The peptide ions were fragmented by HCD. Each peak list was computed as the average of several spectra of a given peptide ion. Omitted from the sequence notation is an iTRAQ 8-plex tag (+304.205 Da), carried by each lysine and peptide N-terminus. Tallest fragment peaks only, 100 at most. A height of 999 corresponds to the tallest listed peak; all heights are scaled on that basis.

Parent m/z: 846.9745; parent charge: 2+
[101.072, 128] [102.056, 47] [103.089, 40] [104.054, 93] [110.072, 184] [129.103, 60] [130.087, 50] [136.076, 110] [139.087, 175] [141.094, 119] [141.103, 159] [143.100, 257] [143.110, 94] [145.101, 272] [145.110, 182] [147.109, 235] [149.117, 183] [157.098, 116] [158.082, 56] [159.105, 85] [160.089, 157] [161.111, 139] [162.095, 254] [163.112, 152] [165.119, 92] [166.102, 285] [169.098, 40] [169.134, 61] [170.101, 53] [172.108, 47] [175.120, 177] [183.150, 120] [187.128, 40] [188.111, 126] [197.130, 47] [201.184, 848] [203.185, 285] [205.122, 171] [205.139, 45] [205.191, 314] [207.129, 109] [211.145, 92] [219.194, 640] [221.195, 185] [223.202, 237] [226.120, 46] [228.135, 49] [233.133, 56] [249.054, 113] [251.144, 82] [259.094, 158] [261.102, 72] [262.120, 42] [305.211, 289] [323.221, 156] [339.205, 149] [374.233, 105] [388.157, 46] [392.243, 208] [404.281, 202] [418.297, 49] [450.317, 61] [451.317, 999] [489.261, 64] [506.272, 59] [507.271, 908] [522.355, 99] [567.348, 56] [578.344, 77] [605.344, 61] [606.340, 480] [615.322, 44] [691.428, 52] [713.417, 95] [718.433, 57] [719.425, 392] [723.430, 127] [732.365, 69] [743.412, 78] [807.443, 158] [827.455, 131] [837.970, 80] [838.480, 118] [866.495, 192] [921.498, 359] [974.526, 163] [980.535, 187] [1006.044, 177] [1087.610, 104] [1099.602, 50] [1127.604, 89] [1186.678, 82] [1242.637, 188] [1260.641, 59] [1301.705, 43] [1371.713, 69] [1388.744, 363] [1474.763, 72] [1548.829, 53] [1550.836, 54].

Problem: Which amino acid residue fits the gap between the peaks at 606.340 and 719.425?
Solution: The difference is 113.085, which corresponds to leucine or isoleucine (L/I), residue mass 113.084.

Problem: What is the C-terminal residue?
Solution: K = lysine.

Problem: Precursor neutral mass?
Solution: Applying (m/z − 1.00728) × 2 yields 1691.934 Da.

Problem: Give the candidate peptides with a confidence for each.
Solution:
1. SDVLFNFN[Deamidated]K [99%]

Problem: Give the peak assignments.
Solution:
305.211 intact tag
392.243 b1
451.317 y1
489.261 b2-H2O
507.271 b2
578.344 a3
606.340 b3
691.428 a4
713.417 y3
719.425 b4
827.455 y4
837.970 parent-H2O 2+
838.480 parent-H2O 2+ isotope
866.495 b5
974.526 y5
980.535 b6
1087.610 y6
1099.602 a7
1127.604 b7
1186.678 y7
1242.637 b8
1301.705 y8

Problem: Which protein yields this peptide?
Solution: Outer membrane protein A (ompA, P0A910), residues 219 to 227.

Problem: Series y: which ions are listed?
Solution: y1, y3, y4, y5, y6, y7 and y8.

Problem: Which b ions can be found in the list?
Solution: b1, b2, b3, b4, b5, b6, b7 and b8.

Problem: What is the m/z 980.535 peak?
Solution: m/z 980.535 corresponds to b6, i.e. the first 6 residues (SDVLFN), charge 1+.